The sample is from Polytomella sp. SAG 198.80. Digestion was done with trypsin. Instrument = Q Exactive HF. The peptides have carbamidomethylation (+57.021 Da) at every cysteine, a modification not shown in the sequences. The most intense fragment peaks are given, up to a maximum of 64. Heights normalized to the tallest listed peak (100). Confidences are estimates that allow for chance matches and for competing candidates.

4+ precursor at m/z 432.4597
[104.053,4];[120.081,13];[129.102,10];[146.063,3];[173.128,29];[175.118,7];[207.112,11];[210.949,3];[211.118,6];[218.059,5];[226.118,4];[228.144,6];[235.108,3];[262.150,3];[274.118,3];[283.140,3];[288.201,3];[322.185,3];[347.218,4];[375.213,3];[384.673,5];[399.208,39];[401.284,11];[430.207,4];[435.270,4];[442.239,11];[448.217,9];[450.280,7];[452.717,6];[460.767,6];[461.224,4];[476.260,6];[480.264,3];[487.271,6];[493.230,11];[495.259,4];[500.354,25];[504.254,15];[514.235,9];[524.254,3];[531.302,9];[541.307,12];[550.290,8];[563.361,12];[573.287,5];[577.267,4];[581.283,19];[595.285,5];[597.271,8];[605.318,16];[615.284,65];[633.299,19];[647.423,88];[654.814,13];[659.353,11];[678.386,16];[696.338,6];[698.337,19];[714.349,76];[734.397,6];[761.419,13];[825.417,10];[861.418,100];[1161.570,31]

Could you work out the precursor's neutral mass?
From (m/z − 1.00728) × 4 we get 1725.810 Da.

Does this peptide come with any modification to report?
Negative.

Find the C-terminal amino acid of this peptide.
Arginine, i.e. R.

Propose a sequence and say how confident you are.
SLMSFGDKFVTDHSR, almost certain

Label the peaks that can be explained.
175.118 y1 | 262.150 y2 | 399.208 y3 | 514.235 y4 | 615.284 y5 | 714.349 y6 | 861.418 y7 | 495.259 y8 2+ | 1161.570 y10 | 581.283 y10 2+ | 654.814 y11 2+ | 698.337 y12 2+ | 597.271 y5-H2O | 696.338 y6-H2O | 173.128 a2 | 207.112 internal SF-CO | 235.108 internal SF | 448.217 internal FGDK | 104.053 imm(M) | 120.081 imm(F)

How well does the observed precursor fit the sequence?
The theoretical value, m/z 432.4609, yields a relative error of -2.8 ppm.

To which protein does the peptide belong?
acetate--CoA ligase (PPAR00522_LOCUS4459, A0A7S0UP38, Polytomella parva), residues 9 to 23.